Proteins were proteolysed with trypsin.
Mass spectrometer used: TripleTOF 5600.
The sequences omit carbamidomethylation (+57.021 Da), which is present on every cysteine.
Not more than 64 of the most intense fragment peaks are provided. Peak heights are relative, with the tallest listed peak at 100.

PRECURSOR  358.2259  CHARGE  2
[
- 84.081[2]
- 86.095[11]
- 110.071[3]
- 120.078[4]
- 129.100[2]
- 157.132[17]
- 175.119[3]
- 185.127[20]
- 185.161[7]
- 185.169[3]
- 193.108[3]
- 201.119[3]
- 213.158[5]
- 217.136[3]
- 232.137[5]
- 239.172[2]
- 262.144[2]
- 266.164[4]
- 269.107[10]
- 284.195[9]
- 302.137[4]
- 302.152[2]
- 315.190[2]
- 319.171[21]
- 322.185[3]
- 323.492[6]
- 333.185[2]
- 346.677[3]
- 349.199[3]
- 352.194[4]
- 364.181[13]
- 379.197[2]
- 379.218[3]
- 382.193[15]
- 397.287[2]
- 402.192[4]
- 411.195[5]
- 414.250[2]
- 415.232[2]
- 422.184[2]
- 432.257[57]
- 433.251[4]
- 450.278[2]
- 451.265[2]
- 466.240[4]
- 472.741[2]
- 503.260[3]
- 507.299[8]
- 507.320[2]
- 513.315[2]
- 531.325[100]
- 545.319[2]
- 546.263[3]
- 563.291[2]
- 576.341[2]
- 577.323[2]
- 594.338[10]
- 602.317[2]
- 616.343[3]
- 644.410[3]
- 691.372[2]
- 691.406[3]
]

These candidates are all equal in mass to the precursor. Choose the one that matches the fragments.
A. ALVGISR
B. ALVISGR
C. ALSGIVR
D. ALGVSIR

B
How many b and y ions match? 7 for A, 10 for B, 5 for C and 5 for D.

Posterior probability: 99%
Fragment annotation: [(531.325, "y5"), (432.257, "y4"), (319.171, "y3"), (185.127, "b2"), (157.132, "a2"), (86.095, "imm. L/I"), (284.195, "b3"), (213.158, "internal LV"), (232.137, "y2"), (266.164, "y5^2"), (175.119, "y1"), (644.410, "y6"), (414.250, "y4-18"), (513.315, "y5-18"), (397.287, "b4"), (302.152, "y3-17"), (415.232, "y4-17")]